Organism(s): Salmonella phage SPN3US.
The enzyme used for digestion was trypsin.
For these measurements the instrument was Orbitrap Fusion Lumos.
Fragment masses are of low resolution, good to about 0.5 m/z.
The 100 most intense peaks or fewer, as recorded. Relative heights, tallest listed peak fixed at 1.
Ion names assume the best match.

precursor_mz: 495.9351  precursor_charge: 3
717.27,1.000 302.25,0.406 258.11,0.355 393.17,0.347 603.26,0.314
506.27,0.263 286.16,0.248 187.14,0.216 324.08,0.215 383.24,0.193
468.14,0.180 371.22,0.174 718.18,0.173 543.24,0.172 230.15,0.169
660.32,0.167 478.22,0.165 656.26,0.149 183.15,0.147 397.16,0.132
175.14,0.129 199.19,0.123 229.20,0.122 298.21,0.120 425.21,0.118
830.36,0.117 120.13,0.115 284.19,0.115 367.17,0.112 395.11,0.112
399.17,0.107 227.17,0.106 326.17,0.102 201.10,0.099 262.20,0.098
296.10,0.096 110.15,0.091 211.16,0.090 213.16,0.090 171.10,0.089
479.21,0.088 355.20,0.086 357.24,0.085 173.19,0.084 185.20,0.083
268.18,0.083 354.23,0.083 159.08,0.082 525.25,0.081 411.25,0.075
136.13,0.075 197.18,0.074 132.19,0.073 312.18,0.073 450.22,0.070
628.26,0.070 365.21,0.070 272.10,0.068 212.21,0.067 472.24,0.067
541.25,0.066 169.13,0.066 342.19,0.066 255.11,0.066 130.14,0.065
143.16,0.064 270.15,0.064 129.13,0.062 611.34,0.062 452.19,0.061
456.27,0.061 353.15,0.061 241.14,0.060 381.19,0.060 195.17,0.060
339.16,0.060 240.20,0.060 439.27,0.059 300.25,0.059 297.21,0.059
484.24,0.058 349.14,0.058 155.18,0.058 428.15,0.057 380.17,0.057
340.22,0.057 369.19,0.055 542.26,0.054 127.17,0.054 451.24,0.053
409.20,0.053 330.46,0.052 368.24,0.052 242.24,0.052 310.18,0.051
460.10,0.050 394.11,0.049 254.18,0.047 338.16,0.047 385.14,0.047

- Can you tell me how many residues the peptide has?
  14 amino acid residues.

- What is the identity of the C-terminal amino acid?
  R, that is, arginine.

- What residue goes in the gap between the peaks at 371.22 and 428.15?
  For a gap of 56.93, the match is glycine (G), with residue mass 57.02.

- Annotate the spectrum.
  175.14 y1 | 262.20 y2 | 393.17 y3 | 506.27 y4 | 603.26 y5 | 302.25 y5^2 | 660.32 y6 | 717.27 y7 | 830.36 y8 | 472.24 y9^2 | 258.11 b2 | 371.22 b3 | 428.15 b4 | 543.24 b5 | 353.15 b3-H2O | 525.25 b5-H2O | 230.15 a2 | 656.26 b6 or b13^2 | 159.08 imm(W) | 394.11 y3 13C | 718.18 y7 13C

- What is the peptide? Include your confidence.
  AWIGDLLGGPLMSR
How sure: very high
Next best: none close

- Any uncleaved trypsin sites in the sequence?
  None were missed.

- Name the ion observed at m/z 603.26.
  m/z 603.26 represents y5, namely the last 5 residues (PLMSR), charge 1+.

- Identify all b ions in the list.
  b2, b3, b4 and b5.